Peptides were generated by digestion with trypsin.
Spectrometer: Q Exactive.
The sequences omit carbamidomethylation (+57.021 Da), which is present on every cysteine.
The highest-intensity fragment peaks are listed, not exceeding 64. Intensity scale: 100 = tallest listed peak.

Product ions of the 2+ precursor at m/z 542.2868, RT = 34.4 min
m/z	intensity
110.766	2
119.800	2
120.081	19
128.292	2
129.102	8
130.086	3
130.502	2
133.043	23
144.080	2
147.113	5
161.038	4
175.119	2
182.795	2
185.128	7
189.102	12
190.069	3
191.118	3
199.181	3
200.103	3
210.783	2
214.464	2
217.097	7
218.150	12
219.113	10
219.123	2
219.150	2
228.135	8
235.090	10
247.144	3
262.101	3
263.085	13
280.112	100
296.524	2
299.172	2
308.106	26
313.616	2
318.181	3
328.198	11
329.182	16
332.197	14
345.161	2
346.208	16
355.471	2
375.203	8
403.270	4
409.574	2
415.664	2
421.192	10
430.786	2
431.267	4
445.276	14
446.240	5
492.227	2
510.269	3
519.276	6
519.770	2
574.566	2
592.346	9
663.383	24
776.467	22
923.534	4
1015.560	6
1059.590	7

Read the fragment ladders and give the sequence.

For the precursor at m/z 542.2868 in charge state 2+, the neutral mass is 1082.559 Da.

y ladder from the C-terminus, baseline water + proton = 19.018:
y1 147.113: +128.095 = K
y2 218.150: +71.037 = A
y3 346.208: +128.058 = Q
y4 445.276: +99.068 = V
y5 592.346: +147.070 = F
y6 663.383: +71.037 = A
y7 776.467: +113.084 = L/I
y8 923.534: +147.067 = F
Taking the last y ion from MH+ leaves 160.03 = C(+57.02)

Reading from the N-terminal end, the b series starts at a proton (1.007):
b2 308.106: +307.099 = perhaps C(+57.02) + F (order unknown)
b3 421.192: +113.086 = L/I
b4 492.227: +71.035 = A

Assigned peptide CFLAFVQAK, theoretical mass 1082.558 Da. The mass differences alone cannot distinguish L from I.

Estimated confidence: confident
Labelled peaks: {"280.112": "a(2)", "308.106": "b(2)", "663.383": "y(6)", "133.043": "a(1)", "776.467": "y(7)", "120.081": "Imm-F", "329.182": "y(3)-17", "346.208": "y(3)", "445.276": "y(4)", "332.197": "y(6)^2", "218.150": "y(2)", "328.198": "y(3)-18", "219.113": "int(AF)", "421.192": "b(3)", "592.346": "y(5)", "375.203": "int(FVQ)", "129.102": "y(1)-18", "228.135": "int(VQ)", "185.128": "int(LA)", "147.113": "y(1)", "446.240": "int(AFVQ)", "923.534": "y(8)", "431.267": "int(LAFV)", "318.181": "int(AFV)", "247.144": "int(FV)", "200.103": "int(QA)", "130.086": "y(1)-17", "191.118": "int(AF-28)", "219.150": "int(FV-28)", "299.172": "int(VQA)", "492.227": "b(4)"}